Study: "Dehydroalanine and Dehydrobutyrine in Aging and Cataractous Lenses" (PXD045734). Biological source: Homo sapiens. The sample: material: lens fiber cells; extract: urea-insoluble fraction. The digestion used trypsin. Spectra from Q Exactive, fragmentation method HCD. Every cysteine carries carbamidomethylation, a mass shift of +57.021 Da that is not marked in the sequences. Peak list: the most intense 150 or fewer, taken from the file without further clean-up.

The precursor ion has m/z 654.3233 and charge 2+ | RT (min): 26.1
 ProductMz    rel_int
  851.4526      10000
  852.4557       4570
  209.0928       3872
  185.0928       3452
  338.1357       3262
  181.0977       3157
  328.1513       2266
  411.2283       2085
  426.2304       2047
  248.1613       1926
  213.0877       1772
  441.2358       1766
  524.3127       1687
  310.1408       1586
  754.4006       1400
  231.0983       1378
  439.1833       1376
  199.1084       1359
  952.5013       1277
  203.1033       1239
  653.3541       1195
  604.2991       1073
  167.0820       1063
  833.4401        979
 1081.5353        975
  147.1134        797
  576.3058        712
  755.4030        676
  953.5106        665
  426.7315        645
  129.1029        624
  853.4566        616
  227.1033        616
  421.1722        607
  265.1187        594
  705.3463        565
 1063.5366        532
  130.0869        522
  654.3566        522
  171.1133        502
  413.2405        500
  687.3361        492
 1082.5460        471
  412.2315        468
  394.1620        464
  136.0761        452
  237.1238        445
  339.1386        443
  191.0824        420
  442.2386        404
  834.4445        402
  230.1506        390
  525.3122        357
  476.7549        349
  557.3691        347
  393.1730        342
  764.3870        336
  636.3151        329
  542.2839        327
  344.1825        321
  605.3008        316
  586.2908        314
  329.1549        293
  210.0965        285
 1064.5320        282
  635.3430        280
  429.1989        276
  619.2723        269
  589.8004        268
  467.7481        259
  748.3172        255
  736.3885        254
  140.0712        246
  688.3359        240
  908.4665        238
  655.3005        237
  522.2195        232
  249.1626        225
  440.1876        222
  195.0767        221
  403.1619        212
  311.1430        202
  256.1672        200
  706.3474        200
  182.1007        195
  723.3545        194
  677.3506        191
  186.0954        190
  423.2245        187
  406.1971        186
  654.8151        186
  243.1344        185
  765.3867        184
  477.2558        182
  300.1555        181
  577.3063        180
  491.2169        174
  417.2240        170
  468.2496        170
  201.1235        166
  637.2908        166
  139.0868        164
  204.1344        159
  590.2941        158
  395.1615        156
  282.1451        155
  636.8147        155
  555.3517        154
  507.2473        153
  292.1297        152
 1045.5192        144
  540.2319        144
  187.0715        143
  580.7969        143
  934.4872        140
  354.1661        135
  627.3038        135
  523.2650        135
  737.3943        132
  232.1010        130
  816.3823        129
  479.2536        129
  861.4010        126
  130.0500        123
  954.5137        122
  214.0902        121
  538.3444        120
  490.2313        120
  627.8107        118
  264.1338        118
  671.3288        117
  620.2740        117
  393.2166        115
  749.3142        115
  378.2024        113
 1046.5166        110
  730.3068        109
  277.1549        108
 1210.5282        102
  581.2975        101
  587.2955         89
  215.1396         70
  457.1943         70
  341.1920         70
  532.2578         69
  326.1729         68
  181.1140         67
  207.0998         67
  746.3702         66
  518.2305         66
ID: EPETPTELYTK
Match confidence: very high, 99%
Next best: none
Modified residues: none; Elemental formula: C58H90N12O22; Calculated monoisotopic mass: 1306.6293 Da; Error: +2.1 ppm; Organism: Homo sapiens
Annotation: y1+ = 147.1134 | y2+ = 248.1613 | y3+ = 411.2283 | y4+ = 524.3127 | y6+ = 754.4006 | y7+ = 851.4526 | y7++ = 426.2304 | y8+ = 952.5013 | y8++ = 476.7549 | y9+ = 1081.5353 | y10++ = 589.8004 | b2+ = 227.1033 | b4+ = 457.1943 | y1-H2O+ = 129.1029 | y1-NH3+ = 130.0869 | y2-H2O+ = 230.1506 | y3-H2O+ = 393.2166 | y5-H2O+ = 635.3430 | y6-H2O+ = 736.3885 | y7-H2O+ = 833.4401 | y7-H2O++ = 417.2240 | y8-H2O+ = 934.4872 | y8-H2O++ = 467.7481 | y9-H2O+ = 1063.5366 | y10-H2O++ = 580.7969 | b2-H2O+ = 209.0928 | b3-H2O+ = 338.1357 | b4-H2O+ = 439.1833 | b6-H2O+ = 637.2908 | a2+ = 199.1084 | a3+ = 328.1513 | a4+ = 429.1989 | internal-ET-CO = 203.1033 | internal-ET-H2O = 213.0877 | internal-EL-CO = 215.1396 | internal-ET = 231.0983 | internal-YT-CO = 237.1238 | internal-EL = 243.1344 | internal-LY-CO = 249.1626 | internal-YT = 265.1187 | internal-LY = 277.1549 | internal-TPT-H2O = 282.1451 | internal-TPT = 300.1555 | internal-TEL-H2O = 326.1729 | internal-TEL = 344.1825 | internal-LYT = 378.2024 | internal-ELY = 406.1971 | internal-PTEL = 441.2358 | internal-TELY = 507.2473 | internal-PTELY = 604.2991 | internal-PTELYT = 705.3463 | immonium Y = 136.0761 | b2-H2O+ iso1 = 210.0965 | internal-ET-H2O iso1 = 214.0902 | internal-ET iso1 = 232.1010 | a3+ iso1 = 329.1549 | b3-H2O+ iso1 = 339.1386 | y3+ iso1 = 412.2315 | y7++ iso1 = 426.7315 | b4-H2O+ iso1 = 440.1876 | internal-PTEL iso1 = 442.2386 | y8-H2O++ iso1 = 468.2496 | y8++ iso1 = 477.2558 | y4+ iso1 = 525.3122 | y10-H2O++ iso1 = 581.2975 | internal-PTELY iso1 = 605.3008 | internal-PTELYT iso1 = 706.3474 | y6-H2O+ iso1 = 737.3943 | y6+ iso1 = 755.4030 | y7-H2O+ iso1 = 834.4445 | y7+ iso1 = 852.4557 | y7+ iso2 = 853.4566 | y8+ iso1 = 953.5106 | y8+ iso2 = 954.5137 | y9-H2O+ iso1 = 1064.5320 | y9+ iso1 = 1082.5460